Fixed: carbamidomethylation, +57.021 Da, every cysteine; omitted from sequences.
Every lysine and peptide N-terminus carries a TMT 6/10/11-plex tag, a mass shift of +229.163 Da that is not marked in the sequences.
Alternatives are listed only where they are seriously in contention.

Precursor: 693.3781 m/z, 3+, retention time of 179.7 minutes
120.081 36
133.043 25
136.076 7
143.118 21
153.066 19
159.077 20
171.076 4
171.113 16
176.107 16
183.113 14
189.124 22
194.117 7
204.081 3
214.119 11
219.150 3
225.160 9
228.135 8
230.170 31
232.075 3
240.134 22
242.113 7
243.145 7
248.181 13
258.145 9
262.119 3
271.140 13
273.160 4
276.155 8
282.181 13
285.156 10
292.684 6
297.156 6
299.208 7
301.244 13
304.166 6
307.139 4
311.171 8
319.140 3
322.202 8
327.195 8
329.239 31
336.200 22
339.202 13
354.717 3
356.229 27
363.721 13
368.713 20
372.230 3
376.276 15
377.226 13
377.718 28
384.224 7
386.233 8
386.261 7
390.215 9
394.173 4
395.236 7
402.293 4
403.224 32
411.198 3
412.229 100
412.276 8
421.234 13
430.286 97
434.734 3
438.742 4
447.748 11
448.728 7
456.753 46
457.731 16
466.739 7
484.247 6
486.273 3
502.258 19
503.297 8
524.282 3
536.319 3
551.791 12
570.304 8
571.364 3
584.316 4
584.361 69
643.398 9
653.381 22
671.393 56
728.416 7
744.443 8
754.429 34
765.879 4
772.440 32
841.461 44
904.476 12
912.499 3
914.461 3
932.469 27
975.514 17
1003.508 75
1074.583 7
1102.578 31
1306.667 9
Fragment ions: 189.12 y2+, 276.16 y3+, 329.24 b1+, 430.29 b2+, 584.36 b4+, 671.39 b5+, 772.44 b6+, 932.47 b7+, 1003.51 b8+, 1102.58 b9+, 1306.67 b11+, 171.11 y2-H2O+, 258.15 y3-H2O+, 412.28 b2-H2O+, 653.38 b5-H2O+, 754.43 b6-H2O+, 914.46 b7-H2O+, 301.24 a1+, 402.29 a2+, 643.40 a5+, 744.44 a6+, 904.48 a7+, 975.51 a8+, 1074.58 a9+, 214.12 internal-GGV, 228.14 internal-GLG, 242.11 internal-PGS, 271.14 internal-GGVG, 285.16 internal-GLGG, 304.17 internal-VFG, 120.08 F immonium, 133.04 C(cam) immonium, 230.17 tag ion
Likeliest peptide: VTPGSTCAVFGLGGVGLSAV
Confidence: 99%
Next best: none found
Modified residues: only the fixed ones
Intensity explained: 49%
Bonds covered: 11 of 19
Observed mass: 2077.112 Da
Peptide ends: one end was not made by the enzyme
Residues whose order the peaks leave open: P3-G4, F10-G11, L12-L17, A19-V20

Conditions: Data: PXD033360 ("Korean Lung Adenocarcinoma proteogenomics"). Organism: Homo sapiens. Experimental condition: material: lung tissue; clinical group: never-smoker lung adenocarcinoma without EGFR or ALK alteration; extract: tryptic peptides, high-pH reversed-phase fraction, global proteome; fraction: 17. Proteins were digested with trypsin. Spectra from Q Exactive, fragmentation method HCD.